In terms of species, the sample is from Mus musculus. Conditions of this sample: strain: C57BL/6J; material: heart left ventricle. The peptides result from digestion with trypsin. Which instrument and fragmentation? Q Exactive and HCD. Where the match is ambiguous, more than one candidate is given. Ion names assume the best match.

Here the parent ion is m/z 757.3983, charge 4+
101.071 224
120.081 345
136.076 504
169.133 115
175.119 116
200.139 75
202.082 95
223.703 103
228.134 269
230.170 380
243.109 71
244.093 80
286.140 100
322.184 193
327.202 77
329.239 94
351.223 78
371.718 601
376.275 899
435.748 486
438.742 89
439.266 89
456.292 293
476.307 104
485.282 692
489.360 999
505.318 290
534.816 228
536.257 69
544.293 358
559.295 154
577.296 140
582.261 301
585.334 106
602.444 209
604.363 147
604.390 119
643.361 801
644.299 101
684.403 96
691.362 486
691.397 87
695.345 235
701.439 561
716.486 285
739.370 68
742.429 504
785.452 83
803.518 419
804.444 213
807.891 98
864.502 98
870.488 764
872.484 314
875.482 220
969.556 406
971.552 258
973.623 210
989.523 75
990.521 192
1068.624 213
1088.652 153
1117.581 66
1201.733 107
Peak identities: imm Q = 101.071 | imm F = 120.081 | imm Y = 136.076 | y1 = 175.119 | tag ion = 230.170 | b1 = 329.239 | y4-NH3 = 439.266 | y4 = 456.292 | b2 = 476.307 | y5 = 585.334 | b3 = 604.363 | y6 = 684.403 | b4 = 691.397 | y7 = 785.452 | y8 = 872.484 | y9 = 971.552 | b7 = 990.521
What it could be: {"[+229.1629]-VFQSNANYAENFIQSIVSTVEPALR": 0.99}
Mods: a TMT 6/10/11-plex tag on the N-terminus; Precursor error: -2.3 ppm; Intensity explained: 21%; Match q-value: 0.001; Source protein: Phosphoglucomutase-1 (Pgm1, Q9D0F9); Protein positions: 28-52; Taxon: Mus musculus; Measured neutral mass: 3025.564 Da
Probable second peptide in the scan: [+229.1629]-DAQVVQVVLDGLSNILK[+229.1629] (3+, m/z 757.12): y1 = 376.275 | y2 = 489.360 | b3 = 544.293 | y3 = 602.444 | b4 = 643.361 | y4 = 716.486 | b5 = 742.429 | y5 = 803.518 | b6 = 870.488 | b7 = 969.556 | y7 = 973.623 | b8 = 1068.624 | y8 = 1088.652 | y9 = 1201.733